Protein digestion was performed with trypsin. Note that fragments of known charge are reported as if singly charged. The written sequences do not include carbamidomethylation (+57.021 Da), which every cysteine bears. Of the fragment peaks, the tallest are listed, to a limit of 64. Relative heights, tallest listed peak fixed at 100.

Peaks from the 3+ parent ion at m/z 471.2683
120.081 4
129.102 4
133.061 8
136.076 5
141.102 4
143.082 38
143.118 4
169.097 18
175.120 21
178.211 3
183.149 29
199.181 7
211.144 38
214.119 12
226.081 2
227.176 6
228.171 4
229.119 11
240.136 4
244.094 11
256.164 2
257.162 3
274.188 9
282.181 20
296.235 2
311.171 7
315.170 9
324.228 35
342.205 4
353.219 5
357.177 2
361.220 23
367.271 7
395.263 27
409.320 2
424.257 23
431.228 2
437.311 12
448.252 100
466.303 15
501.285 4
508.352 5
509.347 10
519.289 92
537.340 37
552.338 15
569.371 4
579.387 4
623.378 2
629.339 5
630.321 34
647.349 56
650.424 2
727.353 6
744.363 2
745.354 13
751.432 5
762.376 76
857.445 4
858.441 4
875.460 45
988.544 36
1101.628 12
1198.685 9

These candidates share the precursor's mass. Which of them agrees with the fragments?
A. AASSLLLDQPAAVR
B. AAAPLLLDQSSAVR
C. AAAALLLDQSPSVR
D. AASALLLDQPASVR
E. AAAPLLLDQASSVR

AAAPLLLDQASSVR, choice E. Totals of matched b and y ions: 4 for A, 15 for B, 6 for C, 4 for D and 17 for E.

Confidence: firm
Matched peaks:
* 141.10 = int(AP-CO)
* 143.08 = b2
* 169.10 = int(AP)
* 175.12 = y1
* 183.15 = int(PL-CO)
* 199.18 = int(LL-CO)
* 211.14 = int(PL)
* 214.12 = b3
* 227.18 = int(LL)
* 229.12 = int(LD)
* 240.14 = int(AAP)
* 244.09 = int(DQ)
* 257.16 = y2-NH3
* 274.19 = y2
* 282.18 = int(APL)
* 311.17 = b4
* 315.17 = y6-H2O^2
* 324.23 = int(PLL)
* 342.21 = int(LLD)
* 353.22 = int(AAPL)
* 357.18 = int(LDQ)
* 361.22 = y3
* 395.26 = int(APLL)
* 424.26 = b5
* 431.23 = y4-NH3
* 437.31 = int(PLLL)
* 448.25 = y4
* 509.35 = a6
* 519.29 = y5
* 537.34 = b6
* 552.34 = int(PLLLD)
* 629.34 = y6-H2O
* 630.32 = y6-NH3
* 647.35 = y6
* 650.42 = b7
* 744.36 = y7-H2O
* 745.35 = y7-NH3
* 762.38 = y7
* 857.45 = y8-H2O
* 858.44 = y8-NH3
* 875.46 = y8
* 988.54 = y9
* 1101.63 = y10
* 1198.69 = y11